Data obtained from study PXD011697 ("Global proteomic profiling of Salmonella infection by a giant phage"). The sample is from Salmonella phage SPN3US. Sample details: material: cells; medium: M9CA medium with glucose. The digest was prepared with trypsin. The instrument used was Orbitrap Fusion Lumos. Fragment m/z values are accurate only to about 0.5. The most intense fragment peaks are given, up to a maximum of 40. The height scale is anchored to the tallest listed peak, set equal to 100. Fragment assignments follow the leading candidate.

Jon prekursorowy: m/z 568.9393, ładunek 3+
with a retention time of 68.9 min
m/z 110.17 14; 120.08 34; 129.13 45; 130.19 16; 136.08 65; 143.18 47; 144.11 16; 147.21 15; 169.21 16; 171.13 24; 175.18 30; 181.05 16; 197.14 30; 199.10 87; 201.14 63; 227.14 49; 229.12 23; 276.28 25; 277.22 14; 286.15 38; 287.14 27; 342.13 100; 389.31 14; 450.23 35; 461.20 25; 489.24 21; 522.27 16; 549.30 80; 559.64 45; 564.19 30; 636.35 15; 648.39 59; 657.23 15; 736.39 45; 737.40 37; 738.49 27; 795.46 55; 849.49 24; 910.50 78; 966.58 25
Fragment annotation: 175.18 is y1 +R, 564.19 is y4 +EPY, 736.39 is y6 +GD, 849.49 is y7 +I, 559.64 is y9 2+ +MH, 657.23 is y11 2+ +PV, 795.46 is y13 2+ +LY, 229.12 is b2 +DL, 489.24 is b4 +YP, 201.14 is a2, 461.20 is a4, 110.17 is immonium H, 136.08 is immonium Y
Suggested sequence: DLYPVMHIGDEPYR 0.99
Calculated monoisotopic mass: 1703.7977 Da
Mass error: -1.0 ppm
Explained intensity: 32%
Bonds covered: 9 of 13
Precursor neutral mass: 1703.796 Da
Order not shown by the fragments: M6-H7, G9-D10, E11-Y13